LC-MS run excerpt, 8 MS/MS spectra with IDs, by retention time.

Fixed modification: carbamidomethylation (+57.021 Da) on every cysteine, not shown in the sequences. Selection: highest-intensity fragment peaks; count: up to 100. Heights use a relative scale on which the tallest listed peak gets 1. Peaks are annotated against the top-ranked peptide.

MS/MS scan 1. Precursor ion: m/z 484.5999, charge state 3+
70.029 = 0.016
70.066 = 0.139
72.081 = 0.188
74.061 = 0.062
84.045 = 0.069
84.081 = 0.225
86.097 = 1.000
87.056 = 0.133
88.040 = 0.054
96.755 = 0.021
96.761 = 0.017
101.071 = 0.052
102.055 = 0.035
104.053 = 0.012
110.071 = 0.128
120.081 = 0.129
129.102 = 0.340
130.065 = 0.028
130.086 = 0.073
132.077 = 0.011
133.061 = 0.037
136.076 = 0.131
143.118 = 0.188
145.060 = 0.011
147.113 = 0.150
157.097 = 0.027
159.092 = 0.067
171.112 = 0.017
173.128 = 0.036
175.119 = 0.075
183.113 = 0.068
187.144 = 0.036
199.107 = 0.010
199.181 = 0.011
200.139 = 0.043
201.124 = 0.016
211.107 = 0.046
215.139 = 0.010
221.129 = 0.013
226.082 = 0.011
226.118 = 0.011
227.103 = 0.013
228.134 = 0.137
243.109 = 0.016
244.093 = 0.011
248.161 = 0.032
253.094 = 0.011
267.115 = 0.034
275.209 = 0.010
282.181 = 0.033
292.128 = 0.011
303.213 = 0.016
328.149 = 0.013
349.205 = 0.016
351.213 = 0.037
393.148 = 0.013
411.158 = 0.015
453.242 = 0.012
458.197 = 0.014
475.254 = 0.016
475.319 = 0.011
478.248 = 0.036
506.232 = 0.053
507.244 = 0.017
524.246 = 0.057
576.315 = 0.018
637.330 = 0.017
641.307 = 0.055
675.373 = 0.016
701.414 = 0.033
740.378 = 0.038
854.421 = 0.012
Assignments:
ion	m/z
imm. L/I	86.097
y1-H2O	129.102
imm. K-NH3	84.081
imm. V	72.081
y1	147.113
imm. P	70.066
imm. N	87.056
imm. H	110.071
y1-NH3	130.086
imm. E-H2O	84.045
int SL-H2O	183.113
y1 2+	74.061
b5	524.246
imm. D	88.040
b5-H2O	506.232
y6 2+	351.213
int SL-CO	173.128
imm. E	102.055
y6	701.414
b6	637.330
int SL	201.124
b4	411.158
int PET	328.149
int PE	227.103
b4-H2O	393.148
y4	475.319
b2	253.094
int PE-CO	199.107
y2	275.209
ID: HDASLLNPETVKK (prob. 99%)
Mass error: -0.1 ppm
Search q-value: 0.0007
Order not fixed by the main ion series: H1-D2, A3-S4, P8-E9, T10-V11
Likely interfering peptide: LNVYETTK (2+), giving b2 228.134, y2 248.161, y3 349.205, y4 478.248, y6 740.378, y7 854.421

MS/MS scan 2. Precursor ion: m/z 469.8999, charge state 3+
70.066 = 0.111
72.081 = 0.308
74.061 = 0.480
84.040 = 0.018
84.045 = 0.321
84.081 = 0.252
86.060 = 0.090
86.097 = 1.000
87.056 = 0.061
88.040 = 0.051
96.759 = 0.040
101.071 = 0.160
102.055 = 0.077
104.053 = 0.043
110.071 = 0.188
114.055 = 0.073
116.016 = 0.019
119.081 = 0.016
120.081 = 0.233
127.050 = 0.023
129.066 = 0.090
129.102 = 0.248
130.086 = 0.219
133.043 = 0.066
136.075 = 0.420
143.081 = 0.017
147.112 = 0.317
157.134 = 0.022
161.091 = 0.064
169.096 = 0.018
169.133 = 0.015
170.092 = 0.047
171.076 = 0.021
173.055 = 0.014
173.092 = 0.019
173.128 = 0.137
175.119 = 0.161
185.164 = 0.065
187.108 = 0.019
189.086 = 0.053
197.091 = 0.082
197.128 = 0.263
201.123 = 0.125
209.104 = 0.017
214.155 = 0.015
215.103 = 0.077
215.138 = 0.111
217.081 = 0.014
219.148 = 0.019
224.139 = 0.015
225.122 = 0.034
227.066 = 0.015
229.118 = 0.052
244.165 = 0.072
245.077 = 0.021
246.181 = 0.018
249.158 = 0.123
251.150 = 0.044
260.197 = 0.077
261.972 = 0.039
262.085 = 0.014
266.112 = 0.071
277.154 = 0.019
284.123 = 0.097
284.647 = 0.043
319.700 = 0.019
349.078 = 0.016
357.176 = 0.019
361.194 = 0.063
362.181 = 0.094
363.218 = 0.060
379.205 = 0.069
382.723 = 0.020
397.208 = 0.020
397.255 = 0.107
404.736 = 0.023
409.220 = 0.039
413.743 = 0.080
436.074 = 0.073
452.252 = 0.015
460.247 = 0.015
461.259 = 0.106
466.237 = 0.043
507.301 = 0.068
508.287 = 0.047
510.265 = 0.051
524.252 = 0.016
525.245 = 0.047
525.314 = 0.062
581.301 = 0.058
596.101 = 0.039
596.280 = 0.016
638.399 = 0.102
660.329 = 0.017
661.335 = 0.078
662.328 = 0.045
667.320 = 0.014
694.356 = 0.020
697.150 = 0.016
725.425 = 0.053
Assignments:
ion	m/z
imm. L/I	86.097
y1 2+	74.061
imm. Y	136.075
imm. Q-NH3	84.045
y1	147.112
imm. V	72.081
y3 2+	197.128
imm. K-NH3	84.081
y1-H2O	129.102
imm. F	120.081
y1-NH3	130.086
imm. H	110.071
a1	101.071
b3-NH3	362.181
b3	379.205
y4	507.301
imm. C(cam)	133.043
b3-H2O	361.194
imm. N	87.056
b4-NH3	525.245
int LH	251.150
b2-NH3	225.122
y2	246.181
b4-H2O	524.252
b5-NH3	596.280
b2-H2O	224.139
a2	214.155
y5	667.320
ID: QLHYAQCNFVK (prob. 99%)
Mass error: +1.0 ppm
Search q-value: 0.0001
Order not fixed by the main ion series: Q1-H3, Y4-Q6

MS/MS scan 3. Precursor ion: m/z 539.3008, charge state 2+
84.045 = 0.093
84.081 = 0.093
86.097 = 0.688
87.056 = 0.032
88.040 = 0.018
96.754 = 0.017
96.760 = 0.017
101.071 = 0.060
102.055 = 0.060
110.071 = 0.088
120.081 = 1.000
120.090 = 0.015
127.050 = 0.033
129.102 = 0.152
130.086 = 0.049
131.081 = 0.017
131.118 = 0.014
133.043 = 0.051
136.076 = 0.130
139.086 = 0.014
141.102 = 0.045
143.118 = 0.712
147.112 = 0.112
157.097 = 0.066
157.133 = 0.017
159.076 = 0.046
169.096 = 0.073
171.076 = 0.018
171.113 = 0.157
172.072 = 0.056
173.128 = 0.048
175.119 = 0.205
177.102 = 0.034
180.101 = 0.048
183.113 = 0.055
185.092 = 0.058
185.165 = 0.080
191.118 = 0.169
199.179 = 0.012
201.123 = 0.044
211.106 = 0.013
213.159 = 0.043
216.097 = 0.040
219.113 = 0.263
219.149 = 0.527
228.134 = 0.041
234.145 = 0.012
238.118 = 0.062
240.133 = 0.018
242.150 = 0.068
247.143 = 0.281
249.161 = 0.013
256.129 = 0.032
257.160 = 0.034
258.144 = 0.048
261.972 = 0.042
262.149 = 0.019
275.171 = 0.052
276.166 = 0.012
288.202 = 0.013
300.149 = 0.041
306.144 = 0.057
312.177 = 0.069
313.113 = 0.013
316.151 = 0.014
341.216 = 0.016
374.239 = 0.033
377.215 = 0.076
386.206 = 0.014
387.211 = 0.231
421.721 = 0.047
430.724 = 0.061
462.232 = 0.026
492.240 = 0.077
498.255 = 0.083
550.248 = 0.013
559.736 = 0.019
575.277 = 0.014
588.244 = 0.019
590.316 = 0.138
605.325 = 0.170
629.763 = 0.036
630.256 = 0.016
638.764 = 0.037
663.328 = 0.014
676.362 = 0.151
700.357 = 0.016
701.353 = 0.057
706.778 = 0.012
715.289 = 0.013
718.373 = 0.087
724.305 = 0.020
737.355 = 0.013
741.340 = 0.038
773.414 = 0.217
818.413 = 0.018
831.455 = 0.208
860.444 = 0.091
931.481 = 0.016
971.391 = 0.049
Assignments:
ion	m/z
imm. F	120.081
imm. L/I	86.097
a2	219.149
b2	247.143
y7	831.455
y1-H2O	129.102
y5	590.316
y1	147.112
imm. K-NH3	84.081
imm. E-H2O	84.045
y6	718.373
imm. E	102.055
imm. Q	101.071
y6-NH3	701.353
y2	275.171
y1-NH3	130.086
y2-NH3	258.144
y2-H2O	257.160
y3	374.239
y6-H2O	700.357
b8	931.481
int VIQ	341.216
int SEV	316.151
ID: FVIQSEVQK (prob. 99%)
Mass error: +0.4 ppm
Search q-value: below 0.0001
Order not fixed by the main ion series: F1-V2, S5-E6
Likely interfering peptide: FASPAIDTTR (2+), giving y1 175.119, b2 219.113, y2 276.166, b3 306.144, y3 377.215, y4 492.240, y5 605.325, y6 676.362, y7 773.414, y8 860.444

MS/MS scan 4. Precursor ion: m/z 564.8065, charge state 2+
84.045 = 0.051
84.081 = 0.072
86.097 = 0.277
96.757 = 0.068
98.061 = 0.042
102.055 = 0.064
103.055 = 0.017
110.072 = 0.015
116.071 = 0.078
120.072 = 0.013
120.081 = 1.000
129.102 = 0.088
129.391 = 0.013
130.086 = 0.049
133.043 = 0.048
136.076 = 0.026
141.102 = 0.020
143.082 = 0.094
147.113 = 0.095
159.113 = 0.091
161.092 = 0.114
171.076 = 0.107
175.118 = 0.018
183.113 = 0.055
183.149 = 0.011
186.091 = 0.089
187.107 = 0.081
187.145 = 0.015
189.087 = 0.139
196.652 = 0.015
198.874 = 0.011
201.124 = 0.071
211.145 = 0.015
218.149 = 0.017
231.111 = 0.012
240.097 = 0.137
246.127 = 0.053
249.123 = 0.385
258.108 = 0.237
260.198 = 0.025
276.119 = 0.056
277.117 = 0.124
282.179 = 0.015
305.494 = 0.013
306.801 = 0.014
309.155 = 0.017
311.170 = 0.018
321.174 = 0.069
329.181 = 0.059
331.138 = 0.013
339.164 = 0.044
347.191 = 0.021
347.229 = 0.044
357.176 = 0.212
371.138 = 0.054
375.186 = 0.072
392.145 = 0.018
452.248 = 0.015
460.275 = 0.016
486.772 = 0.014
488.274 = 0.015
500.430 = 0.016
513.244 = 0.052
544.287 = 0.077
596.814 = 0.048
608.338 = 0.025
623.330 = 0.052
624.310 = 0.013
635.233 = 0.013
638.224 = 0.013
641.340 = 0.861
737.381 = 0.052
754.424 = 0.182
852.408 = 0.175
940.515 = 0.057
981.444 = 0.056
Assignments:
ion	m/z
y5	641.340
imm. L/I	86.097
b3-H2O	258.108
b4-H2O	357.176
y6	754.424
b2	189.087
a2	161.092
b2-H2O	171.076
y1	147.113
int SV-CO	159.113
y1-H2O	129.102
int SV	187.107
y4	544.287
b4	375.186
imm. K-NH3	84.081
y5 2+	321.174
b3	276.119
y1-NH3	130.086
a4	347.191
int PPN	309.155
a5	460.275
int LP	211.145
b5	488.274
y5-NH3	624.310
int LP-CO	183.149
ID: STSVLPPNWK (prob. 99%)
Mass error: +0.8 ppm
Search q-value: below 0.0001
Order not fixed by the main ion series: S1-T2, P7-W9
Likely interfering peptide: FEDENFSLK (2+), giving y2 260.198, b2 277.117, y3 347.229, b3 392.145, y5 608.338, b5 635.233, y6 737.381, y7 852.408

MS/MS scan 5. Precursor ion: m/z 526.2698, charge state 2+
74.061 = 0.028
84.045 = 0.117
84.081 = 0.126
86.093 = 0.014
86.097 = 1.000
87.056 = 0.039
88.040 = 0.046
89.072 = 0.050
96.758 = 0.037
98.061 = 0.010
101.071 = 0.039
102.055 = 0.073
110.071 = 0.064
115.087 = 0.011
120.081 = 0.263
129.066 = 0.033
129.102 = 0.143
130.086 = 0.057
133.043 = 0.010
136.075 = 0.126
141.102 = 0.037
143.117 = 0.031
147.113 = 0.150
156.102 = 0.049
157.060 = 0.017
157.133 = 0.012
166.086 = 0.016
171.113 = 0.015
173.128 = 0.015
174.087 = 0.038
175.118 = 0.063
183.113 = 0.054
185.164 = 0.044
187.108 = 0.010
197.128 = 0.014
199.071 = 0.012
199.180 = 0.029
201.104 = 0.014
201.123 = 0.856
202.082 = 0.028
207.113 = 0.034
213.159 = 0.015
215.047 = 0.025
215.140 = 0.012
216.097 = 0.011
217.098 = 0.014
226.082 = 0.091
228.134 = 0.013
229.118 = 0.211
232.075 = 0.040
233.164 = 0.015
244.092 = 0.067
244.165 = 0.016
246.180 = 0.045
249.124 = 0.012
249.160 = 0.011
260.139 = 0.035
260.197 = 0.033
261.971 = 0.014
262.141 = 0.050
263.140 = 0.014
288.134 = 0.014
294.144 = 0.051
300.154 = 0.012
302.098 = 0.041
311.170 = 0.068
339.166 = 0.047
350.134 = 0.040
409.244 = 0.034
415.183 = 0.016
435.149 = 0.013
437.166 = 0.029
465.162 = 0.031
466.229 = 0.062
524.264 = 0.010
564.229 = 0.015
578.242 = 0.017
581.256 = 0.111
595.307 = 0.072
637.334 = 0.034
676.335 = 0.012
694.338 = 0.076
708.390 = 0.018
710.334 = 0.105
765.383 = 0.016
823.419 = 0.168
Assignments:
ion	m/z
imm. L/I	86.097
a2	201.123
b2	229.118
y7	823.419
y1	147.113
y1-H2O	129.102
imm. Y	136.075
imm. K-NH3	84.081
y6	710.334
y5	595.307
y1-NH3	130.086
a1	88.040
y2	246.180
int DAD	302.098
int ADY	350.134
y3	409.244
int DADY	465.162
int LDAD	415.183
int YV	263.140
int LDA	300.154
ID: DILDADYVK (prob. 99%)
Mass error: +1.6 ppm
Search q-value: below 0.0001
Order not fixed by the main ion series: D1-I2, A5-D6

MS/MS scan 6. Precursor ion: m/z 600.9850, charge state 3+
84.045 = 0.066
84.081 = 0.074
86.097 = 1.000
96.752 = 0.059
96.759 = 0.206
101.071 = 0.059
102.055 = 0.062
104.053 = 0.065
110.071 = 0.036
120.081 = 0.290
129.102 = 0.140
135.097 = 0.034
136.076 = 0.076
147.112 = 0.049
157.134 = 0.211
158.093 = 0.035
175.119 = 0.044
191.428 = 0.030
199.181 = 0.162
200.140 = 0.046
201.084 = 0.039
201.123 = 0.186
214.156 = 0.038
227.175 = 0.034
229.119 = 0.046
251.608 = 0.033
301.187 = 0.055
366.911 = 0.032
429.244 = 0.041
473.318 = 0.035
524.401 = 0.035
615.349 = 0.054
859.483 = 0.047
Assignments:
ion	m/z
imm. L/I	86.097
int LS	201.123
a2	199.181
y1-H2O	129.102
imm. K-NH3	84.081
imm. E-H2O	84.045
imm. M	104.053
imm. E	102.055
imm. Q	101.071
y3	301.187
y6	615.349
y1	147.112
y8	859.483
int ID	229.119
y4	429.244
b2	227.175
ID: LIDLSEDVGMLSVQGPK (prob. 90%)
Mass error: -0.4 ppm
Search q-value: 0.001
Order not fixed by the main ion series: D3-G9, M10-L11, S12-V13, G15-P16

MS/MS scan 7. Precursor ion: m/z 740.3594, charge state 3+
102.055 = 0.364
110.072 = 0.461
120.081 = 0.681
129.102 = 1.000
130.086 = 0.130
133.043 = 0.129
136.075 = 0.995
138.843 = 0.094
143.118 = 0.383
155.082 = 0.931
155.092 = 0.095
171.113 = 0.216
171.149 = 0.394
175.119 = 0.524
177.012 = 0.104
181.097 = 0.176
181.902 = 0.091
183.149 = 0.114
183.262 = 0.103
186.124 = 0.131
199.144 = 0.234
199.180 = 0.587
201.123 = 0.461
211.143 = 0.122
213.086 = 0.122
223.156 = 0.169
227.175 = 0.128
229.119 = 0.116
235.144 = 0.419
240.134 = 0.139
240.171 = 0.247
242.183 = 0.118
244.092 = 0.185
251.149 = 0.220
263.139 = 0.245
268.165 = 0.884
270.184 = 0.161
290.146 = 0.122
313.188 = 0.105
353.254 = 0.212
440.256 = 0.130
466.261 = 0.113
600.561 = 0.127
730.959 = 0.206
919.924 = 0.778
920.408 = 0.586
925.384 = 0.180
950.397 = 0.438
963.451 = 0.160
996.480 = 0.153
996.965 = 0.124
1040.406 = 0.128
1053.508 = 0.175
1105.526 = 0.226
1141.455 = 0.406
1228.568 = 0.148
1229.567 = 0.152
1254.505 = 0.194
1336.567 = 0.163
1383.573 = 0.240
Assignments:
ion	m/z
imm. Y	136.075
b3	268.165
y14 2+	919.924
y1	175.119
y8	1141.455
imm. E	102.055
a3	240.171
y10	1383.573
y6	925.384
y17 2+	1053.508
imm. C(cam)	133.043
y7	1040.406
b2	211.143
a2	183.149
int PGIPT	466.261
ID: IPGIPTEKELTDTYCYYR (prob. 99%)
Mass error: -2.4 ppm
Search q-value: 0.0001
Order not fixed by the main ion series: P5-K8, E9-L10, T13-Y17

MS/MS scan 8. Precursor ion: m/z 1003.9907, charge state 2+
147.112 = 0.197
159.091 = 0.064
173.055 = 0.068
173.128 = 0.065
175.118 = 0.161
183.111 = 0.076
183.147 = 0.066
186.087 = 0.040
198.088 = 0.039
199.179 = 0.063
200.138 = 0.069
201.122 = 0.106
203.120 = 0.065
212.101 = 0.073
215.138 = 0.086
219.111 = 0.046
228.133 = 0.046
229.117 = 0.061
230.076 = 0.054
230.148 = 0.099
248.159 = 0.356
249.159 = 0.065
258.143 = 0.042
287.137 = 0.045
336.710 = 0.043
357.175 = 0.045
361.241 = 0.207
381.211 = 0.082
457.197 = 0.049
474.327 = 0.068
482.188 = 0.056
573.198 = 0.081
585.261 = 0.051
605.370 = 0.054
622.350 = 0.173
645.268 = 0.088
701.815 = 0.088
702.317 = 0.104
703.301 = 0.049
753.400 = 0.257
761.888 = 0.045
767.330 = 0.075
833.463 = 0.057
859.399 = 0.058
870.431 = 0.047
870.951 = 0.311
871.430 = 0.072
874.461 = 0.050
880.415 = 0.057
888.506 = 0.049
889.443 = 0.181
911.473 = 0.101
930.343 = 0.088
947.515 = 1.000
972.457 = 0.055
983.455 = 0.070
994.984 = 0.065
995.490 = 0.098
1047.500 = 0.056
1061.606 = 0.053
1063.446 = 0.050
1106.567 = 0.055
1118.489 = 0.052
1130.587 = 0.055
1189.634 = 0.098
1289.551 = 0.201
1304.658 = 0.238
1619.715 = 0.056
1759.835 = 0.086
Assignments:
ion	m/z
y2	248.159
y3	361.241
b12	1289.551
y1	147.112
b13 2+ 13C	702.317
y2-H2O	230.148
precursor-NH3 2+	995.490
b12 2+	645.268
b13 2+	701.815
b16	1759.835
b14 2+	767.330
b16-H2O 2+	871.430
y4	474.327
precursor-H2O 2+	994.984
a2	203.120
b16 2+	880.415
b9	972.457
y5	605.370
ID: MVGEGRDNLSDDIMLLTK (prob. 90%)
Mass error: -7.2 ppm
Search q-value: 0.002
Order not fixed by the main ion series: M1-L9, S10-D12

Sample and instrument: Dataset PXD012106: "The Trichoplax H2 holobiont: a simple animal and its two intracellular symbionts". Sample: Trichoplax sp. H2. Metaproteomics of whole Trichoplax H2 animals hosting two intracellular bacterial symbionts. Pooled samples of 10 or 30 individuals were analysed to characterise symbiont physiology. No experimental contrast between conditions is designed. Recorded for this sample: material: whole animals. The enzyme used for digestion was trypsin. Instrument used: Q Exactive. Fragmentation used: HCD.